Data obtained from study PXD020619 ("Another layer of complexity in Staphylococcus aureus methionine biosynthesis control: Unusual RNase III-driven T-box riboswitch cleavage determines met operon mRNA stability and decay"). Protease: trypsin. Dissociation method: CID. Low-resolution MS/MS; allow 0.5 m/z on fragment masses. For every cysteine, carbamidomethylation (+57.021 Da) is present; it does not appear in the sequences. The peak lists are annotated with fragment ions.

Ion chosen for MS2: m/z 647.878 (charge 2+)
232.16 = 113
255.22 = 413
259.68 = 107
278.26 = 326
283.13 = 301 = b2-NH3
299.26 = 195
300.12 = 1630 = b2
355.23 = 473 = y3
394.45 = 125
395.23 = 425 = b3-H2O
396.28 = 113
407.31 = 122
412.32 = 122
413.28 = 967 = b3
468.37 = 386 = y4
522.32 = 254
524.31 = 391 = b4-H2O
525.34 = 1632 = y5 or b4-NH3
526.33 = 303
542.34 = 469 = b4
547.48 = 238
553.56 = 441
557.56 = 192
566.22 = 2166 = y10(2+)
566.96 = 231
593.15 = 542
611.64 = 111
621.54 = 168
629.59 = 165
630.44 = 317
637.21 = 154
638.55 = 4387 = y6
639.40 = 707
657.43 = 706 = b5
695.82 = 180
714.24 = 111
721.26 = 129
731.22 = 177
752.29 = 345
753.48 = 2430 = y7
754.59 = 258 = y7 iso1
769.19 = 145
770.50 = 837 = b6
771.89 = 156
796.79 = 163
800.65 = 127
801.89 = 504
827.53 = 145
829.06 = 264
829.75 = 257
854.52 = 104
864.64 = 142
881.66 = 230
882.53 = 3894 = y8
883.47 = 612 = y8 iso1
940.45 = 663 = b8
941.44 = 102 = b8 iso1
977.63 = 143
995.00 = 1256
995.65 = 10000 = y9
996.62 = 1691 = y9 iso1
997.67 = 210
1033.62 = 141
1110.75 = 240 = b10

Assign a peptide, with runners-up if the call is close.
YK(+8.01)LEDLGLGLR(+10.01)
Probability correct: 99%

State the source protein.
DNA-directed RNA polymerase subunit alpha (rpoA, A6QJ66), residues 301 to 311.

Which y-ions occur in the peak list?
y3, y4, y6, y7, y8, y9 and y10.

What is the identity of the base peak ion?
The peak at m/z 995.65 is assigned to y9, which represents the last 9 residues (LEDLGLGLR), charge 1+.